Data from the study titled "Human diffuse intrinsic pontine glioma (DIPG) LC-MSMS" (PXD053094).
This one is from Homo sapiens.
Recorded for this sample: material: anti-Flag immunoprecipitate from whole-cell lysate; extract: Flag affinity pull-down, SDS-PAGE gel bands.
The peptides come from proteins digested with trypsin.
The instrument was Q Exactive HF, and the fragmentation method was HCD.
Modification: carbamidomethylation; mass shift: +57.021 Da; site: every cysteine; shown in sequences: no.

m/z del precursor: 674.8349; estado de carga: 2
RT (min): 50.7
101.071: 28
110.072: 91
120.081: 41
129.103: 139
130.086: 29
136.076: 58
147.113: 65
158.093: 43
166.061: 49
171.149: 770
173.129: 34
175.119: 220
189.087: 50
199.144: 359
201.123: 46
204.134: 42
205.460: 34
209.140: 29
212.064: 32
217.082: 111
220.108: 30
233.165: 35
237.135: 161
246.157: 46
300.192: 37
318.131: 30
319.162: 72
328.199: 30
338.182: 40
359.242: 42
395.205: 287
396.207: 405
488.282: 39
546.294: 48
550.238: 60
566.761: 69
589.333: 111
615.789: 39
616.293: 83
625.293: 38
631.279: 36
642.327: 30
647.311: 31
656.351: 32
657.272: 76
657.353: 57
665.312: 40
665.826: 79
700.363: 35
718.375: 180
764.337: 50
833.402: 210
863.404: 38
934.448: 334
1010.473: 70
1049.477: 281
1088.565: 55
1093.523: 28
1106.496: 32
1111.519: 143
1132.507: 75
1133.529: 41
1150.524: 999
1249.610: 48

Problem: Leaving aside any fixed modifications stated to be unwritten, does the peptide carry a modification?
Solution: No, nothing to report.

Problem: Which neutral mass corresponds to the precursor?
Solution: 1347.655 Da, found by subtracting 1.00728 from the m/z and multiplying the difference by 2.

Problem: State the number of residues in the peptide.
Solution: 12 residues.

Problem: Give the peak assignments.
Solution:
- y1 +R, 175.119
- y2 +A, 246.157
- y3 +L, 359.242
- y4 +E, 488.282
- y5 +T, 589.333
- y6 +E, 718.375
- y7 +D, 833.402
- y8 +T, 934.448
- y9 +D, 1049.477
- y10 +T, 1150.524
- b2 +VV, 199.144
- b3 +T, 300.192
- y1-NH3, 158.093
- y6-H2O, 700.363
- y10-H2O, 1132.507
- y10-H2O++, 566.761
- y11-H2O++, 616.293
- a2, 171.149
- prec-H2O++, 665.826
- internal-VT-CO, 173.129
- internal-TD-CO, 189.087
- internal-VT, 201.123
- internal-TD, 217.082
- internal-TDT, 318.131

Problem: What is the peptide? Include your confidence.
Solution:
1. VVTDTDETELAR, very high

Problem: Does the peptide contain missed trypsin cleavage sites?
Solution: Missed sites: 0.

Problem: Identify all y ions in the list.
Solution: y1, y2, y3, y4, y5, y6, y7, y8, y9 and y10.

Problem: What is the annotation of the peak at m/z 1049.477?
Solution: It is y9 at m/z 1049.477: the last 9 residues (DTDETELAR), charge 1+.